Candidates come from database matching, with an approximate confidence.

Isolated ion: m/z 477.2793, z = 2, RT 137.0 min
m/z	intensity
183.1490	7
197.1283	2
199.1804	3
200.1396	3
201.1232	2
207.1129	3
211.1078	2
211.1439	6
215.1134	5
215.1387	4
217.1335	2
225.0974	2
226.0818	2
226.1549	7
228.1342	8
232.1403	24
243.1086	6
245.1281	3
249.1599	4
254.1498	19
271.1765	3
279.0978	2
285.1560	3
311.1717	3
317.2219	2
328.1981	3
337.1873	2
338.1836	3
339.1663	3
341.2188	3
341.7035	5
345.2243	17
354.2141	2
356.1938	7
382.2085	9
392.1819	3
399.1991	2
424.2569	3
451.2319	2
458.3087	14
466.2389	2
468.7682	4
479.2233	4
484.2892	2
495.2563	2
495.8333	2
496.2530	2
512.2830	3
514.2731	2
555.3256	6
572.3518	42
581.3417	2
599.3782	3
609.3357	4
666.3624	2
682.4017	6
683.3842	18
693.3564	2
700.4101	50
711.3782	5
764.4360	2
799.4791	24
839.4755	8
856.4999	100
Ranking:
- PGVQNLIGR	99%
Mods: none | Calculated monoisotopic mass: 952.5454 Da | Precursor mass error: -1.4 ppm | Share of listed intensity explained: 79% | Bonds covered: 7 of 8 | Protein match: Chlorosome protein I (csmI, O68988) | Position in protein: 124-132 | Species: Chlorobaculum tepidum | Precursor neutral mass: 952.544 Da | Specificity: one end was not made by the enzyme | Stretches of unproven order: G8-R9
Fragment ions:
- 200.1396: internal-VQ-CO
- 215.1134: y2-NH3
- 226.1549: a3
- 228.1342: internal-VQ
- 232.1403: y2
- 243.1086: internal-QN
- 254.1498: b3
- 285.1560: internal-GVQ
- 328.1981: y3-NH3
- 341.2188: internal-NLI
- 345.2243: y3
- 354.2141: a4
- 356.1938: internal-QNL
- 382.2085: b4
- 399.1991: internal-GVQN
- 458.3087: y4
- 468.7682: p-NH3²⁺
- 479.2233: b5-NH3
- 496.2530: b5
- 555.3256: y5-NH3
- 572.3518: y5
- 581.3417: a6
- 609.3357: b6
- 683.3842: y6-NH3
- 700.4101: y6
- 799.4791: y7
- 839.4755: y8-NH3
- 856.4999: y8

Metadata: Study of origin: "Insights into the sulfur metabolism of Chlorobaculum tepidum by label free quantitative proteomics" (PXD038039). Biological source: Chlorobaculum tepidum TLS. Protein digestion was performed with trypsin. Fragmentation: HCD.